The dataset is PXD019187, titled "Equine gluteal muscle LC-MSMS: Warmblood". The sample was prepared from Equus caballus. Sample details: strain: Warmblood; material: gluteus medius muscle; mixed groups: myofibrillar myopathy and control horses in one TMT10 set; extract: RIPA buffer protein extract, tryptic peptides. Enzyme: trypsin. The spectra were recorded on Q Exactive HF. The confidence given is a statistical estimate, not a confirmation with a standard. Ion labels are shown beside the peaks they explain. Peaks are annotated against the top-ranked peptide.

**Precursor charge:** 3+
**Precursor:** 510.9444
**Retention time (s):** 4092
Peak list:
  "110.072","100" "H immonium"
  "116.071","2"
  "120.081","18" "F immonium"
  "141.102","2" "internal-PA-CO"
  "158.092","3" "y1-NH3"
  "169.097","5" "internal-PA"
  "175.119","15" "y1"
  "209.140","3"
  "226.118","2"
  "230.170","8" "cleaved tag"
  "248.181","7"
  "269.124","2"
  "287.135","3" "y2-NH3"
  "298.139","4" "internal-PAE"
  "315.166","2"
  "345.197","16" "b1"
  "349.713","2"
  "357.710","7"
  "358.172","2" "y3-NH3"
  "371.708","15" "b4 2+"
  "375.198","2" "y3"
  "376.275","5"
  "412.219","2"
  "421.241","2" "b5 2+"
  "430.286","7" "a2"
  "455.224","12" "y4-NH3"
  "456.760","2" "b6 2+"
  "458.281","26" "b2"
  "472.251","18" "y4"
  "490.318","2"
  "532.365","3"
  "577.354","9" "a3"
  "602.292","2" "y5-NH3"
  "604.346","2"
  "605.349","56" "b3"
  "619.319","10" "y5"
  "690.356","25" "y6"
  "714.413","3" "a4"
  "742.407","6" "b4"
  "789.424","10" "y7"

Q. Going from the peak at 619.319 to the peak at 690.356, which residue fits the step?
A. Between the peaks lies a gap of 71.037, matching alanine (A), for which the residue mass is 71.037.

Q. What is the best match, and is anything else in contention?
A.
1) [+229.1629]-DIFHVAFPAER, probability 99%

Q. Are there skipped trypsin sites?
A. It has none.